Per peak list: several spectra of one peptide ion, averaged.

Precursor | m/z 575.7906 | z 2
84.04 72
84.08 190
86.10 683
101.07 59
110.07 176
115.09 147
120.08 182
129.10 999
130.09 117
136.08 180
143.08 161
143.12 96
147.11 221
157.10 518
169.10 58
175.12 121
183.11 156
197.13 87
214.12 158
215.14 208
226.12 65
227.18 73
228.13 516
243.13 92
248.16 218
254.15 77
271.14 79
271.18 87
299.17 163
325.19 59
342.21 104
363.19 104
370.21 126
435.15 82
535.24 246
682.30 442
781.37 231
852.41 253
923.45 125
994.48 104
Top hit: GVAAAVFGDDTK (99%)
Modifications: none
Formula: C50H79N13O18
Theoretical neutral mass: 1149.5666 Da
Matched intensity: 70%
Residues the ladder does not order: G1-V2, G8-D9
Annotated peaks:
129.10 → a2
157.10 → b2
228.13 → b3
682.30 → y6
852.41 → y8
535.24 → y5
781.37 → y7
147.11 → y1
248.16 → y2
84.08 → K-NH3 immonium
120.08 → F immonium
299.17 → b4
143.08 → int(AA)
214.12 → int(AAA)
115.09 → int(AA-CO)
370.21 → b5
923.45 → y9
130.09 → y1-NH3
363.19 → y3
342.21 → a5
994.48 → y10
271.18 → a4
435.15 → int(FGDD)

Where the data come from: Sample species: Escherichia coli. These are HCD spectra.